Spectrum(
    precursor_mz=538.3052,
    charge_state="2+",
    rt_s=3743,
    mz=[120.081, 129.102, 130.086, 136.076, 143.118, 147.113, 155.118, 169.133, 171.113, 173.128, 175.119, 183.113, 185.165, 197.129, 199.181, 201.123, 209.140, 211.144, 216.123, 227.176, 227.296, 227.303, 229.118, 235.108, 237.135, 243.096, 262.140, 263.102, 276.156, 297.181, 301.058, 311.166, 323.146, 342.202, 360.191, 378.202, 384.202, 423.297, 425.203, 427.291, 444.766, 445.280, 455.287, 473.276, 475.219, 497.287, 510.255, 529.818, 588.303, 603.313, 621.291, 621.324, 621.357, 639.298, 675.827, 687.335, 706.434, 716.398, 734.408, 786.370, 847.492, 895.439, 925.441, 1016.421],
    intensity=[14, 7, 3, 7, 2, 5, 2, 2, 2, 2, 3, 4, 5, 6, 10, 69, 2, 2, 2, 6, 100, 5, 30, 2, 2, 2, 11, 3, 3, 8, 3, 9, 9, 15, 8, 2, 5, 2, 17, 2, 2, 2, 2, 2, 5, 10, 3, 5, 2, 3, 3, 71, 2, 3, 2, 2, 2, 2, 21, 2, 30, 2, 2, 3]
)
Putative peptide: N[Deamidated]IILPVYDK
ID confidence: very high
Also possible: nothing close
Modifications: deamidation on N1
Theoretical neutral mass: 1074.5961 Da
Precursor error: -0.2 ppm
Explained intensity: 61%
Backbone bonds with an ion: 6 of 8
Taxon: Homo sapiens
Precursor neutral mass: 1074.596 Da
Stretches of unproven order: N1-I2, P5-V6
Annotation:
m/z 129.102: y1-H2O+
m/z 130.086: y1-NH3+
m/z 136.076: imm(Y)
m/z 147.113: y1+
m/z 169.133: int PV-CO
m/z 197.129: int PV
m/z 199.181: int II-CO
m/z 201.123: a2+
m/z 211.144: int LP
m/z 227.176: int II
m/z 229.118: b2+
m/z 262.140: y2+
m/z 311.166: y5++
m/z 342.202: b3+
m/z 360.191: int PVY
m/z 423.297: int ILPV
m/z 425.203: y3+
m/z 427.291: a4+
m/z 455.287: b4+
m/z 473.276: int LPVY
m/z 475.219: int PVYD
m/z 603.313: y5-H2O+
m/z 621.324: y5+
m/z 716.398: y6-H2O+
m/z 734.408: y6+
m/z 847.492: y7+

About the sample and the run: The sample originates from Homo sapiens. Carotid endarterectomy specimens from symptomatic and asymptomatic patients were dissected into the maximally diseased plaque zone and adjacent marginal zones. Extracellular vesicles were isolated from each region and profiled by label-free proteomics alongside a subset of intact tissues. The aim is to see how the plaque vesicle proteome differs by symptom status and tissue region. The proteins underwent trypsin digestion. Fragmentation: HCD; instrument: Orbitrap Exploris 480.